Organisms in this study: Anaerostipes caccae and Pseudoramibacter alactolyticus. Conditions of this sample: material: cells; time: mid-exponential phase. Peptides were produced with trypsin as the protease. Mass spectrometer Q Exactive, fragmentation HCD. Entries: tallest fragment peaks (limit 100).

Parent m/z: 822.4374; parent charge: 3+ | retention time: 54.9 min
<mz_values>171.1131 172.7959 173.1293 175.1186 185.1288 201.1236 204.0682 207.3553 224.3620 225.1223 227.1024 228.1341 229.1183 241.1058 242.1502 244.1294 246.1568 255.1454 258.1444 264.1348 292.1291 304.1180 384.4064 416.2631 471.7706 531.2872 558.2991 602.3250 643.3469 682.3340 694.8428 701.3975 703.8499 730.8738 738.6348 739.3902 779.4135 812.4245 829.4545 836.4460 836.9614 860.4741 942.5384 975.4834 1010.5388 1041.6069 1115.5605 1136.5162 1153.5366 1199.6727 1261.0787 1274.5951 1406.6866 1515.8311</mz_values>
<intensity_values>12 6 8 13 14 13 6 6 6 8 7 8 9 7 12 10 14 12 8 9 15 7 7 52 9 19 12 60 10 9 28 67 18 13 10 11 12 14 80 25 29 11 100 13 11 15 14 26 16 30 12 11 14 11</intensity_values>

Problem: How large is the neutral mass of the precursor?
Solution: Multiplying (m/z − 1.00728) by 3 gives a neutral mass of 2464.290 Da.

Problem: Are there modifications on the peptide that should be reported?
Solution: Negative.

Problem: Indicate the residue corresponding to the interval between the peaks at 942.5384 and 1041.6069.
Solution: Observed difference: 99.0685. Matching residue: valine (V). Residue mass: 99.0684.

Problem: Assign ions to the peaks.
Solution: {"175.1186": "y1", "246.1568": "y2", "416.2631": "y4", "531.2872": "y5", "602.3250": "y6", "701.3975": "y7", "829.4545": "y8", "942.5384": "y9", "471.7706": "y9++", "1041.6069": "y10", "1199.6727": "y12", "292.1291": "b2", "1153.5366": "b10", "812.4245": "y8-NH3", "1136.5162": "b10-NH3", "1406.6866": "b13-H2O", "703.8499": "b13-H2O++", "264.1348": "a2", "171.1131": "int. IG", "173.1293": "int. TV-CO", "185.1288": "int. IA", "201.1236": "int. TV", "228.1341": "int. QV", "229.1183": "int. DI", "242.1502": "int. IQ", "258.1444": "int. GTV"}

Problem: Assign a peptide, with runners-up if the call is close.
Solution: QYSTKLETSDIGTVIQVADGIAR
Match confidence: 99%
Alternatives: none